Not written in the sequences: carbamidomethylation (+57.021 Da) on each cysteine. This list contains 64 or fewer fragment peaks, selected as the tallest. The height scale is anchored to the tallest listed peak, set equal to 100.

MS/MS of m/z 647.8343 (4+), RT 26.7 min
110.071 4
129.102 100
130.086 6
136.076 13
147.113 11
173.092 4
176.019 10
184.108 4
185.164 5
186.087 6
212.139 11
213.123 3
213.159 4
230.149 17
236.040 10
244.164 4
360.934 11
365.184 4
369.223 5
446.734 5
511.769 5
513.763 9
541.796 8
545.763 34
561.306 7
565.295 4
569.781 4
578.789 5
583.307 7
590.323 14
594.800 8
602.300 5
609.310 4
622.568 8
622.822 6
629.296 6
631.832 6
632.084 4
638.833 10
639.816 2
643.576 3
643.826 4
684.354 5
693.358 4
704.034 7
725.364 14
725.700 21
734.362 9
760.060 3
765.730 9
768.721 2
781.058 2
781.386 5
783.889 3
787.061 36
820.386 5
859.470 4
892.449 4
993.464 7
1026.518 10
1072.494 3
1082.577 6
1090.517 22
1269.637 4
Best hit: TKGQPREPQVYTLPPSREEM[Oxidation]TK (prob. 90%)
Modified residues: oxidation on M20
Molecular formula: C111H182N32O37S
Error: +0.6 ppm
Intensity explained: 67%
Bond coverage: 10 of 21
Assignments: y1-18 = 129.102, y1-17 = 130.086, imm(Y) = 136.076, y1 = 147.113, b2-18 = 212.139, b2-17 = 213.123, b2 = 230.149, b9^2 = 511.769, y9-64^2 = 513.763, y9^2 = 545.763, b10^2 = 561.306, y10^2 = 602.300, y21^4 = 622.568, y21^4 M+1 = 622.822, precursor-64^4 = 631.832, precursor-64^4 M+1 = 632.084, precursor-17^4 = 643.576, y11-18^2 = 643.826, b12-18^2 = 684.354, b12^2 = 693.358, y18^3 = 725.364, y18^3 M+1 = 725.700, y12^2 = 734.362, b20^3 = 781.058, b20^3 M+1 = 781.386, y13^2 = 783.889, y20^3 = 787.061, y8 = 993.464, y9-64 = 1026.518, y9 = 1090.517

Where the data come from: Sample origin: Homo sapiens. Sample conditions: material: ejaculated spermatozoa. Proteins were cut into peptides with trypsin. Precursor fragmentation: HCD.